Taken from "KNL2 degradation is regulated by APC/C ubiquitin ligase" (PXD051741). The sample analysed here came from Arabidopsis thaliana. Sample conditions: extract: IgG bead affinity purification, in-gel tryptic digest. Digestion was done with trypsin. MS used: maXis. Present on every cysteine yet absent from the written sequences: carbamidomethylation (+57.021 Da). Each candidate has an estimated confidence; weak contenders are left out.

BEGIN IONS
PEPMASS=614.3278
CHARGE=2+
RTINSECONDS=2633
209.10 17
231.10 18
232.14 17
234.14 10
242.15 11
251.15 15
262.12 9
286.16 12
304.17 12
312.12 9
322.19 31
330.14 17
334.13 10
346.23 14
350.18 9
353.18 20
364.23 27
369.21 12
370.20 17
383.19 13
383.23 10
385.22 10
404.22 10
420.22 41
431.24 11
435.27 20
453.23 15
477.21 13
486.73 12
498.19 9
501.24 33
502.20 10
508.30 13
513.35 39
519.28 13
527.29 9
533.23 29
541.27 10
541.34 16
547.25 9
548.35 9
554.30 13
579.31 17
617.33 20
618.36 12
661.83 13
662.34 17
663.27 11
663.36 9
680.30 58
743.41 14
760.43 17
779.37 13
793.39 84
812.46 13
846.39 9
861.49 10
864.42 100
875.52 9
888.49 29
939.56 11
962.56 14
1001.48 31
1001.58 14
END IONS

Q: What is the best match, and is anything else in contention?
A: ILHALFGEDGR (prob. 0.99)

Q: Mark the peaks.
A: 232.14 y2 | 322.19 int(LHA) | 330.14 y3-NH3 | 346.23 b3-H2O | 364.23 b3 | 435.27 b4 | 501.24 y9++ | 533.23 y5 | 548.35 b5 | 663.27 y6-NH3 | 680.30 y6 | 793.39 y7 | 864.42 y8 | 1001.48 y9

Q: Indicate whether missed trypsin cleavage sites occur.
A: Zero.

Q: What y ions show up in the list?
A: y2, y5, y6, y7, y8 and y9.